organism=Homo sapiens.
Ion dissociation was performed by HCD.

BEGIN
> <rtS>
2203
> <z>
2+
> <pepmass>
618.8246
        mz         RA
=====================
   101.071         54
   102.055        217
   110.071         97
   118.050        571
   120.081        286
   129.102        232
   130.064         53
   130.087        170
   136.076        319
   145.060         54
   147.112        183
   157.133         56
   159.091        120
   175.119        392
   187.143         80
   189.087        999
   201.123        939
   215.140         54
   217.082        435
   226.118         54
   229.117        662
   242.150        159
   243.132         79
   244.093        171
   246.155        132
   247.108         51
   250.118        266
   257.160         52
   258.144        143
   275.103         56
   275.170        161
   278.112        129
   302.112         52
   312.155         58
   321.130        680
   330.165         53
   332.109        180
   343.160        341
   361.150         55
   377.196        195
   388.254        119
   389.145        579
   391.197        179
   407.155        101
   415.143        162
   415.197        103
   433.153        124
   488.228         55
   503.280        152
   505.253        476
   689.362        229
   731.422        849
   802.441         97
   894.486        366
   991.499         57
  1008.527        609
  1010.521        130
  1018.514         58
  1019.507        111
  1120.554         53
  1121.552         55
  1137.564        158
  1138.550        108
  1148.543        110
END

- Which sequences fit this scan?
  VENYLIQMAR
Est. probability: 0.99

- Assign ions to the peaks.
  {"175.119": "y1", "246.155": "y2", "377.196": "y3", "505.253": "y4", "731.422": "y6", "894.486": "y7", "1008.527": "y8", "1137.564": "y9", "229.117": "b2", "343.160": "b3", "991.499": "b8", "488.228": "y4-NH3", "1120.554": "y9-NH3", "201.123": "a2", "389.145": "internal-ENY-H2O", "391.197": "internal-NYL", "407.155": "internal-ENY", "101.071": "imm(Q)", "102.055": "imm(E)", "136.076": "imm(Y)", "1121.552": "y9-NH3 M+1"}